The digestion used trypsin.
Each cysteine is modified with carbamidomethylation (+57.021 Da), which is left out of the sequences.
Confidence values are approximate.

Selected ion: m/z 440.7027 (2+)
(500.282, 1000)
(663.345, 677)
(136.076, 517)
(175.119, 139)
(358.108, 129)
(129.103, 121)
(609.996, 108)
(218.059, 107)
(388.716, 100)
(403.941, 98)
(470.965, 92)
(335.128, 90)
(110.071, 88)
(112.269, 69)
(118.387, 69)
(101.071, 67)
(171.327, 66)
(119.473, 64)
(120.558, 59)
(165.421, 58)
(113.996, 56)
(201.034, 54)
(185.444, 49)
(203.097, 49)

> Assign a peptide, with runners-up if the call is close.
#1 GCYPVER (0.90)

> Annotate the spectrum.
500.282 y4 | 663.345 y5 | 136.076 immonium Y | 175.119 y1 | 218.059 b2

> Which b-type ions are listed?
b2.

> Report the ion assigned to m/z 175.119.
The ion at m/z 175.119 is y1, corresponding to the last residue (R), charge 1+.

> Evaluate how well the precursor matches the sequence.
We calculate m/z 440.7027, so the error is 0.0 ppm.